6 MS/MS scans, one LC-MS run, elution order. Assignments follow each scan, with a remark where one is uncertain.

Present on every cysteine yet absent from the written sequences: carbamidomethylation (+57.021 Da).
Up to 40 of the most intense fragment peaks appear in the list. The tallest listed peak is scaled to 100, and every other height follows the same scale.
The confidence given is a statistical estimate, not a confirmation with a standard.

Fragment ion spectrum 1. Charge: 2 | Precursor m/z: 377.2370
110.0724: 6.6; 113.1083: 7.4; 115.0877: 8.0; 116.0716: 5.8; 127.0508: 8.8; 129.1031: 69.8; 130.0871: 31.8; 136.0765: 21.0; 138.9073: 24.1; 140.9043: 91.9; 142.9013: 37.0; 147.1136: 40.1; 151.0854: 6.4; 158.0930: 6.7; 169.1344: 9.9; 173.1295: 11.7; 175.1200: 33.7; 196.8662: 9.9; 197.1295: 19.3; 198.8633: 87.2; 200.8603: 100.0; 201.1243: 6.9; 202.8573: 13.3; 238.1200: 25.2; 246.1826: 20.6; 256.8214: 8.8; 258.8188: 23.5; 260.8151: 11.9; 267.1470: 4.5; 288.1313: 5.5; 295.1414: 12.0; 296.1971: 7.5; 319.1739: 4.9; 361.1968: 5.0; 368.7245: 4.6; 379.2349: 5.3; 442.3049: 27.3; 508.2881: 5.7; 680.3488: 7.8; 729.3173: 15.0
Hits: none found

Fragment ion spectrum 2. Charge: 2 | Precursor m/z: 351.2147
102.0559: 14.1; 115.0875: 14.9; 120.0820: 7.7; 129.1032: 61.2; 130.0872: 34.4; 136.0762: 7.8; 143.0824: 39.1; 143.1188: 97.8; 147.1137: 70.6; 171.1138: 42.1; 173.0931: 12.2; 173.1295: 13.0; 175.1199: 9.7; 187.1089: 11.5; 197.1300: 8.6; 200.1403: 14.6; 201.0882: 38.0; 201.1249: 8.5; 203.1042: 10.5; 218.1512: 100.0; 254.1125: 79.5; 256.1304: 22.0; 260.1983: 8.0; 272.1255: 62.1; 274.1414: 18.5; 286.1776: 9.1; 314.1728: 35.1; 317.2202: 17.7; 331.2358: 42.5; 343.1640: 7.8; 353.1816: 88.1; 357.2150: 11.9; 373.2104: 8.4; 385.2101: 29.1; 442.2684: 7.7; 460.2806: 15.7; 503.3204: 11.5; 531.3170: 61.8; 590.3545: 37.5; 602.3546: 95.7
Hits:
1) VAAELAK 0.99
Precursor error: +4.1 ppm
Identified fragments: imm(E) = 102.0559 | AA-CO internal = 115.0875 | y_1-H2O = 129.1032 | y_1-NH3 = 130.0872 | AA internal = 143.0824 | a_2 = 143.1188 | y_1 = 147.1137 | b_2 = 171.1138 | AE-CO internal = 173.0931 | y_2-H2O = 200.1403 | AE internal = 201.0882 | y_2-NH3 = 201.1249 | y_2 = 218.1512 | AAE internal = 272.1255 | AEL internal = 314.1728 | y_3 = 331.2358 | b_4-H2O = 353.1816 | AAEL internal = 385.2101 | y_4-H2O = 442.2684 | y_4 = 460.2806 | y_5 = 531.3170 | y_6 = 602.3546

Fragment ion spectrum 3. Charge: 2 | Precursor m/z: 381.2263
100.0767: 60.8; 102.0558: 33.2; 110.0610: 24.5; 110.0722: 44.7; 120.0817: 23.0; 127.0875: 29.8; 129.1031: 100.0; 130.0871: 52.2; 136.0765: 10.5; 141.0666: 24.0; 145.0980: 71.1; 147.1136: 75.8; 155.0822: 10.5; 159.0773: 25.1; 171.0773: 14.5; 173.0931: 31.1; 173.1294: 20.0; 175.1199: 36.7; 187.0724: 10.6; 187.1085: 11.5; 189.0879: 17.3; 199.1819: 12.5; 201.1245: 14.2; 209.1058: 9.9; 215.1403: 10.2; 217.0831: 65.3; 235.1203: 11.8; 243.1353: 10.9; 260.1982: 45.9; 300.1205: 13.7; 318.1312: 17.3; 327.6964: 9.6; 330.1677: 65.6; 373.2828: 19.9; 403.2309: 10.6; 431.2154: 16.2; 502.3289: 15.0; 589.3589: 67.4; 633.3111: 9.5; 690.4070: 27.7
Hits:
1) ATSELIK 0.98
Precursor error: +6.5 ppm
Identified fragments: imm(E) = 102.0558 | y_1-H2O = 129.1031 | y_1-NH3 = 130.0871 | a_2 = 145.0980 | y_1 = 147.1136 | b_2-H2O = 155.0822 | b_2 = 173.0931 | y_2 = 260.1982 | TSE-H2O internal = 300.1205 | TSE internal = 318.1312 | SEL internal = 330.1677 | y_3 = 373.2828 | TSEL internal = 431.2154 | y_4 = 502.3289 | y_5 = 589.3589 | y_6 = 690.4070

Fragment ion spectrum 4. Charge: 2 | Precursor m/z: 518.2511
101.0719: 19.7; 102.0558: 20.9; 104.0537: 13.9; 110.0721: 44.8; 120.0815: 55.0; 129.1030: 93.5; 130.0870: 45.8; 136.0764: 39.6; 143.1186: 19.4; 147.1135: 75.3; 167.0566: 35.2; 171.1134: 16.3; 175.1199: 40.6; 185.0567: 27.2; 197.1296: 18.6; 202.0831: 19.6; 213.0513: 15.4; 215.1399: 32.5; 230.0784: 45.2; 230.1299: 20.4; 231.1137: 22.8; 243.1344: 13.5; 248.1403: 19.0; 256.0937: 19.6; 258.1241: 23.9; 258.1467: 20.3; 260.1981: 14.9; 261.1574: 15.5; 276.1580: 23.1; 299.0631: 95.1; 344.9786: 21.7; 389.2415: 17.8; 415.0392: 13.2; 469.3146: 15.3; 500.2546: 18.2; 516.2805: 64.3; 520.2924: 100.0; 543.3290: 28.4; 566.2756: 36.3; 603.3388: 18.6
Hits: unidentified

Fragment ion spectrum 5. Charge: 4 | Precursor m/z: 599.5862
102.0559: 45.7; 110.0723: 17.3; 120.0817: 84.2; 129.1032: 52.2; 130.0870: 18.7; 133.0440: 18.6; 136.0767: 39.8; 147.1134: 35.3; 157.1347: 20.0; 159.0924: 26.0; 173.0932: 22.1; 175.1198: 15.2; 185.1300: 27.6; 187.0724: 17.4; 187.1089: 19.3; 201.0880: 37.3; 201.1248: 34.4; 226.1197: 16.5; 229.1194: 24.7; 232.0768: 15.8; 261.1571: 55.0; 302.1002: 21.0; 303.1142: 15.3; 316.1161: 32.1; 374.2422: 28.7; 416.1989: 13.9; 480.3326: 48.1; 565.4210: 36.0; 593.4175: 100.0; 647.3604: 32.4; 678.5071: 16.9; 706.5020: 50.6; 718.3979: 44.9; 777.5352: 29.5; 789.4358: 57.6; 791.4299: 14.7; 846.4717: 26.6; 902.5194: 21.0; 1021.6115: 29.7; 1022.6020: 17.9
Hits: no peptide assigned

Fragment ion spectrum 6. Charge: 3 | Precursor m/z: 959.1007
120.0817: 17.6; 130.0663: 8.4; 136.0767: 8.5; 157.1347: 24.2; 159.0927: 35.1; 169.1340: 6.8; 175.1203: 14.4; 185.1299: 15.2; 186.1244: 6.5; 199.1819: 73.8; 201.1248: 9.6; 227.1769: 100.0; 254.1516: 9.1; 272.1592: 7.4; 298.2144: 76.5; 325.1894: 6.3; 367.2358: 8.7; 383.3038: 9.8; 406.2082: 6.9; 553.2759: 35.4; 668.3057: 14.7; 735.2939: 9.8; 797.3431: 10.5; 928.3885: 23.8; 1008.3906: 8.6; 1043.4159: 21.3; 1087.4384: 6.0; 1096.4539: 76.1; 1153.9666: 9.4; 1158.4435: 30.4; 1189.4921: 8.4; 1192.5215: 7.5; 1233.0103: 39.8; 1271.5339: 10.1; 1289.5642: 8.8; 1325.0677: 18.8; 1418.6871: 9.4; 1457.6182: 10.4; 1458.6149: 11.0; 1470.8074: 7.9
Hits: unknown

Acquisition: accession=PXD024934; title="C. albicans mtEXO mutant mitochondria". Taxonomy: Candida albicans. Recorded for this sample: material: isolated mitochondria; extract: FASP trypsin digest. The digestion used trypsin. Mass spectrometer LTQ Orbitrap Elite, fragmentation HCD.